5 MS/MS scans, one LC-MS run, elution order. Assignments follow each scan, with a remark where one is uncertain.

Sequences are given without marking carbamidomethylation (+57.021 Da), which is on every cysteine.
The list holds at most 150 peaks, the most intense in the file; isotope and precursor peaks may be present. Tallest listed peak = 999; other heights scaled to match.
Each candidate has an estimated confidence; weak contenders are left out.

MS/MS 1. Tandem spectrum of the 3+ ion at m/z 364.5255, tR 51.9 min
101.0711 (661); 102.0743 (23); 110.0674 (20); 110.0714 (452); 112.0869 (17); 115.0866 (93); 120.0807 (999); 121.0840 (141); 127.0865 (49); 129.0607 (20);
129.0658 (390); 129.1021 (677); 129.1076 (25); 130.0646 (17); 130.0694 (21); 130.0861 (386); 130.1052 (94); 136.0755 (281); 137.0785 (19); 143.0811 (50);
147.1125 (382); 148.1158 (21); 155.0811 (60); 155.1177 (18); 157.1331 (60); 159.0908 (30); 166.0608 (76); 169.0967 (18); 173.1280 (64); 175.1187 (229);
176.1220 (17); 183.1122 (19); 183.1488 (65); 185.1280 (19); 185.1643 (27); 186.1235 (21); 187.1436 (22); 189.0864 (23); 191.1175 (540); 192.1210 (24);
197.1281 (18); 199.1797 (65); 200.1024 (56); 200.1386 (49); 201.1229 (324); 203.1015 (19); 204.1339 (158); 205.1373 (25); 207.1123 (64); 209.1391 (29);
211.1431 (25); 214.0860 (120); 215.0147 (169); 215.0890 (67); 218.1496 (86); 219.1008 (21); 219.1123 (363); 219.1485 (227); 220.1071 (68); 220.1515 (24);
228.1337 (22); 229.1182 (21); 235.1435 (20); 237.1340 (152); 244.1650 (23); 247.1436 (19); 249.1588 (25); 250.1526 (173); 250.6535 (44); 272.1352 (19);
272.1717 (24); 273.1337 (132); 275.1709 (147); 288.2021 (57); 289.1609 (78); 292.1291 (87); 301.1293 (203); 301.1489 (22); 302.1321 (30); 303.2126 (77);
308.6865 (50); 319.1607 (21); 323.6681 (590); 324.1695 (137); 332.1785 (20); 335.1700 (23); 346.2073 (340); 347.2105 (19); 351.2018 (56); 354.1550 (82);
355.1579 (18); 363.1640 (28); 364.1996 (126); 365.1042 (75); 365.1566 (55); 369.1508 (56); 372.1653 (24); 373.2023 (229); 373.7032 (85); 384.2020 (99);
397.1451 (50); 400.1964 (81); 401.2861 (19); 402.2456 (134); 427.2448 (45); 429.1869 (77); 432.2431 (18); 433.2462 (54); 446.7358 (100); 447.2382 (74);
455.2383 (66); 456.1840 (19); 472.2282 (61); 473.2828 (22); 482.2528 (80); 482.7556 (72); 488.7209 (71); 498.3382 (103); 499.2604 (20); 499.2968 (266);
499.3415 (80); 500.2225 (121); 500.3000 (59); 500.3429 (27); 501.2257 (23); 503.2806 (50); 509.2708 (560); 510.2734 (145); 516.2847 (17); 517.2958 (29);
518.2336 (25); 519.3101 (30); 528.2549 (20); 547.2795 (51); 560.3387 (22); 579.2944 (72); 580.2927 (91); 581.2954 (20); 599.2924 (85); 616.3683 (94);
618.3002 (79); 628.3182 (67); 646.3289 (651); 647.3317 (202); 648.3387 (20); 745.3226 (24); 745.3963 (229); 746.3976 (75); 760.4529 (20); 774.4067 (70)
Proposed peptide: none found

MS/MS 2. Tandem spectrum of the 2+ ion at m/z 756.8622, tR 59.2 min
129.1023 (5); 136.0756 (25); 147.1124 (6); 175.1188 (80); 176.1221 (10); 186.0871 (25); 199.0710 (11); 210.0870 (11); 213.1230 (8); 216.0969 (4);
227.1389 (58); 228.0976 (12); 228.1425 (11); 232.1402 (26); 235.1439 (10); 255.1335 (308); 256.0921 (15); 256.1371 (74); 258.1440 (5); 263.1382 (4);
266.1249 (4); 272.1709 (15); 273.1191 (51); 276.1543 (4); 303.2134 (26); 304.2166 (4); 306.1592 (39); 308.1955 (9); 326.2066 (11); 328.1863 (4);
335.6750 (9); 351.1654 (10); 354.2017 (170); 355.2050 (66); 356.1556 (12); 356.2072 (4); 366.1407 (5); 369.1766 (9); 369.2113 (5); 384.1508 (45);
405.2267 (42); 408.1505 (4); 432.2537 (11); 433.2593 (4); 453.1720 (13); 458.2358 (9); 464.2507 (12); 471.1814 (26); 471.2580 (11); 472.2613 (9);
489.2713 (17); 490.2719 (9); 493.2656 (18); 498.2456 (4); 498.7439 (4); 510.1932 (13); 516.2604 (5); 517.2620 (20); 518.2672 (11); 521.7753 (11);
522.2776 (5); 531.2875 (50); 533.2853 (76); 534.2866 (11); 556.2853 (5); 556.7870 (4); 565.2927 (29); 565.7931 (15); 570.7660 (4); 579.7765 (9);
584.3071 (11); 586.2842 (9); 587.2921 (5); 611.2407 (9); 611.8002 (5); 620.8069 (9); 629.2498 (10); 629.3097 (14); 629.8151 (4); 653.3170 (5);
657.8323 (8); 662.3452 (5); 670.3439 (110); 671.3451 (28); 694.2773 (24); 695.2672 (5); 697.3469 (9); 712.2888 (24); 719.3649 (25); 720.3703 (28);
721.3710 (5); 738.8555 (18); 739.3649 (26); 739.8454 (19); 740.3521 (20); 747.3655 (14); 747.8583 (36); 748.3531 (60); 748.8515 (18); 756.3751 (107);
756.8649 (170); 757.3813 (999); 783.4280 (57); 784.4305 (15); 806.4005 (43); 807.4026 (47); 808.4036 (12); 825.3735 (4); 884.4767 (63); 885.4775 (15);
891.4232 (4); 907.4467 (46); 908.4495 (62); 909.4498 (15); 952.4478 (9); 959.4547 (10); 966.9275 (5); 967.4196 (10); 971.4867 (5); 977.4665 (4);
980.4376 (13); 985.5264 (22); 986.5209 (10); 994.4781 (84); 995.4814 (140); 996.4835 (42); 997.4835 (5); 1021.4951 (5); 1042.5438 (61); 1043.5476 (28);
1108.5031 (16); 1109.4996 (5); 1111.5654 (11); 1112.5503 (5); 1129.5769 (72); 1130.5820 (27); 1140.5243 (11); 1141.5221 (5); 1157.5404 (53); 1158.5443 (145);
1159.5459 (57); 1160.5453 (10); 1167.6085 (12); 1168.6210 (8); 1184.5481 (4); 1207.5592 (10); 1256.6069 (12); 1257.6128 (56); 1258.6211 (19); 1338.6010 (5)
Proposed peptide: no reliable match

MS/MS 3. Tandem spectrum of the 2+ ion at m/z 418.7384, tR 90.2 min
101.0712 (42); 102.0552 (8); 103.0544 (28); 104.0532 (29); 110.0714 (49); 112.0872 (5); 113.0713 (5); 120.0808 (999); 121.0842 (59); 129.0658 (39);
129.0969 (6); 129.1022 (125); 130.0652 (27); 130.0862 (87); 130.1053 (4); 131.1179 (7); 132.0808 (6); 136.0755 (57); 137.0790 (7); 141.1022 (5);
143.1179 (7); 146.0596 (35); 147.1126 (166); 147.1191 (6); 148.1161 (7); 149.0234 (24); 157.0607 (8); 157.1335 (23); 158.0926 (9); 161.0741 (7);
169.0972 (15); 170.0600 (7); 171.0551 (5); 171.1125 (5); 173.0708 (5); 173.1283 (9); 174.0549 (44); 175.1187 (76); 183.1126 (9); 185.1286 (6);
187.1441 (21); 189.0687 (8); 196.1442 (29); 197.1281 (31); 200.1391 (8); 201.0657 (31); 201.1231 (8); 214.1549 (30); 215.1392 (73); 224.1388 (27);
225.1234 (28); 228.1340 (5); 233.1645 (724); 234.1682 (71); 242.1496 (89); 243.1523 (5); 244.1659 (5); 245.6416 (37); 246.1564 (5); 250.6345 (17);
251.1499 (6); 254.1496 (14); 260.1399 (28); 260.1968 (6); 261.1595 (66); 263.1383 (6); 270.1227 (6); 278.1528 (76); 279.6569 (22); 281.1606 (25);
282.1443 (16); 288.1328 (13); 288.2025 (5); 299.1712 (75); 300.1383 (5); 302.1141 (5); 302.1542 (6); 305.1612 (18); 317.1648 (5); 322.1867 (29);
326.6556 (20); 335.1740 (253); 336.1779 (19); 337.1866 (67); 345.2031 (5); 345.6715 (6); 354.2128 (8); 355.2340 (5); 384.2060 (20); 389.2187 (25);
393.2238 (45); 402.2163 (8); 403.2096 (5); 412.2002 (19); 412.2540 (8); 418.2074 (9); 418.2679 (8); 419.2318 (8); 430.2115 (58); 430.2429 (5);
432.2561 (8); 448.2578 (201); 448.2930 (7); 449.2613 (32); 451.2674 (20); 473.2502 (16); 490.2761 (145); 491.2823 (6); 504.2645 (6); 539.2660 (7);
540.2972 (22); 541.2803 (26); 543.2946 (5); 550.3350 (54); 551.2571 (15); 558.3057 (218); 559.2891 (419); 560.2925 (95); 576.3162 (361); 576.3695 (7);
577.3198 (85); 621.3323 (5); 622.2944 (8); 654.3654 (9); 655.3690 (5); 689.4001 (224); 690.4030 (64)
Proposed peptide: FIQLGMK
Probability: 95%
Formula: C39H65N9O9S; Monoisotopic mass: 835.4626 Da; Mass error: -0.4 ppm; Intensity explained: 71%
Fragment annotation:
147.1126  y1
278.1528  y2
335.1740  y3
448.2578  y4
576.3162  y5
689.4001  y6
345.2031  y6++
261.1595  b2
389.2187  b3
129.1022  y1-H2O
130.0862  y1-NH3
260.1399  y2-H2O
317.1648  y3-H2O
559.2891  y5-NH3
233.1645  a2
143.1179  LG-CO internal
161.0741  GM-CO internal
171.1125  LG internal
189.0687  GM internal
214.1549  IQ-CO internal
242.1496  IQ internal
299.1712  QLG internal
302.1542  LGM internal
355.2340  IQL internal
412.2540  IQLG internal
430.2115  QLGM internal
101.0712  imm. Q
104.0532  imm. M
120.0808  imm. F
121.0842  imm. F isotope
130.1053  y1-H2O isotope
148.1161  y1 isotope
234.1682  a2 isotope
243.1523  IQ internal isotope
336.1779  y3 isotope
449.2613  y4 isotope
560.2925  y5-NH3 isotope
577.3198  y5 isotope
690.4030  y6 isotope

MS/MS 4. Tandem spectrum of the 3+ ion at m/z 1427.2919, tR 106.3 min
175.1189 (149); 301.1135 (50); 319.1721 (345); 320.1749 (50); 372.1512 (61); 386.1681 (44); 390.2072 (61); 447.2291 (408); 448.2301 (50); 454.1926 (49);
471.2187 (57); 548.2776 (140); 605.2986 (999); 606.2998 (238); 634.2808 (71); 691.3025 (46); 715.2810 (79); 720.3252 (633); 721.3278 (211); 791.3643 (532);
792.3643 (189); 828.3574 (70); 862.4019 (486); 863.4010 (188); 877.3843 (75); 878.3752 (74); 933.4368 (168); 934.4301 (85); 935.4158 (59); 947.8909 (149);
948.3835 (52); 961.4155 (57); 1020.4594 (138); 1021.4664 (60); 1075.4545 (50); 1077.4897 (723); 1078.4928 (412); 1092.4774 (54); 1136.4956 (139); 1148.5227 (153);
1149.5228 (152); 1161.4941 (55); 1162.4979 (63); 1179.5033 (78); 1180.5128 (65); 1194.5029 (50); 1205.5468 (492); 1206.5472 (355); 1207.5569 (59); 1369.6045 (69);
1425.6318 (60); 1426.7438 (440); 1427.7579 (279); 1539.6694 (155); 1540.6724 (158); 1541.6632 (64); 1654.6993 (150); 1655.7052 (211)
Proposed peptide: no reliable match

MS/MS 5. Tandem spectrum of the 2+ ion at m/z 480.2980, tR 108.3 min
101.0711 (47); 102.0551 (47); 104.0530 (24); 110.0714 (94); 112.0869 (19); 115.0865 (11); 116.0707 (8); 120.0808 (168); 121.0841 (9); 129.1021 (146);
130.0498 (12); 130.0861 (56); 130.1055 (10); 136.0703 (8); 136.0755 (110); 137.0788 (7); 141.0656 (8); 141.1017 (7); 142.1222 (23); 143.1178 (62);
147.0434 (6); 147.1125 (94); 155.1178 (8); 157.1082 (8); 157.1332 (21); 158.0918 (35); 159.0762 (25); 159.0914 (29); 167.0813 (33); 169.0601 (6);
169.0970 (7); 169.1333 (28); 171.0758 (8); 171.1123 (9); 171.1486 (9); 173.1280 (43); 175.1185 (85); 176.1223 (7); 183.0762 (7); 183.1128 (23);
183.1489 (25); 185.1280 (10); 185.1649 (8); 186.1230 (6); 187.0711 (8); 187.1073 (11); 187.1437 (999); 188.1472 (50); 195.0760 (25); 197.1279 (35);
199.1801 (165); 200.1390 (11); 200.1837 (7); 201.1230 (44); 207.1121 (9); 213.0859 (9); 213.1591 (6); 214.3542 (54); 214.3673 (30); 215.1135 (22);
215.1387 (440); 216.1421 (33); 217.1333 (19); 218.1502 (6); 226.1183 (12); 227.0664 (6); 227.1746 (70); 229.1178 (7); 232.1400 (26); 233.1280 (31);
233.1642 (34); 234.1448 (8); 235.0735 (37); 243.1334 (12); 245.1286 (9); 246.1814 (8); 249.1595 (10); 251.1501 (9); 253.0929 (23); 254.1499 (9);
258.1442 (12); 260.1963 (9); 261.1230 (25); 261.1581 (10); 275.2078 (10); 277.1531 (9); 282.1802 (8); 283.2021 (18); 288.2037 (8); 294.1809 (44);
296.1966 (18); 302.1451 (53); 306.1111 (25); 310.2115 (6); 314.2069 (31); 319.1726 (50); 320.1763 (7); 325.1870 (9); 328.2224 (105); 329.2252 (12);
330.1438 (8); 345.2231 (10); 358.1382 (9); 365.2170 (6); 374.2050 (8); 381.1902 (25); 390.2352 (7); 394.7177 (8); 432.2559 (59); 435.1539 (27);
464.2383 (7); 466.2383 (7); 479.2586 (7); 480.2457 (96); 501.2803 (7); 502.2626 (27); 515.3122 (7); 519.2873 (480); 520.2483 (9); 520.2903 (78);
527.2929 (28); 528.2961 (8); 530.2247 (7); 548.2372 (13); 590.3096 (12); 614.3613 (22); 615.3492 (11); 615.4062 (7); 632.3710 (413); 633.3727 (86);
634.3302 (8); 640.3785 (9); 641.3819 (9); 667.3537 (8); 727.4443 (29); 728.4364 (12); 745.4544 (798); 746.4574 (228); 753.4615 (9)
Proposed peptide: TILISLSGR
Probability: 75%
Not ruled out: TIIISLSGR (25%)
Fragment annotation (top candidate):
175.1185  y1
232.1400  y2
319.1726  y3
432.2559  y4
519.2873  y5
632.3710  y6
745.4544  y7
215.1387  b2
328.2224  b3
157.1082  y1-H2O
158.0918  y1-NH3
215.1135  y2-NH3
302.1451  y3-NH3
501.2803  y5-H2O
502.2626  y5-NH3
614.3613  y6-H2O
615.3492  y6-NH3
727.4443  y7-H2O
197.1279  b2-H2O
310.2115  b3-H2O
187.1437  a2
173.1280  IS-CO internal
183.1128  IS-H2O internal
199.1801  IL-CO internal
201.1230  IS internal
227.1746  IL internal
258.1442  LSG internal
296.1966  LIS-H2O internal
314.2069  LIS internal
112.0869  imm. R-NH3
176.1223  y1 isotope
188.1472  a2 isotope
200.1837  IL-CO internal isotope
216.1421  b2 isotope
320.1763  y3 isotope
329.2252  b3 isotope
520.2903  y5 isotope
633.3727  y6 isotope
746.4574  y7 isotope

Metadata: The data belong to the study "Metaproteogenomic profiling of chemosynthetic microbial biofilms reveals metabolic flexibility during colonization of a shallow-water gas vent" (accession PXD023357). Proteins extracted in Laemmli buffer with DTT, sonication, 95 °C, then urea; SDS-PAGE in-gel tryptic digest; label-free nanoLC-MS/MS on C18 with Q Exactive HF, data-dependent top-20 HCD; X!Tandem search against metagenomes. Sample conditions: organism: microbial mat metagenome (Epsilon- and Gammaproteobacteria); material: filamentous microbial biofilm; setting: shallow-water marine gas vent, about 3 m depth; extract: total protein, Laemmli buffer and urea, in-gel trypsin digest; method: label-free nanoLC-MS/MS, C18, Q Exactive HF, data-dependent acquisition. Cleaved with trypsin.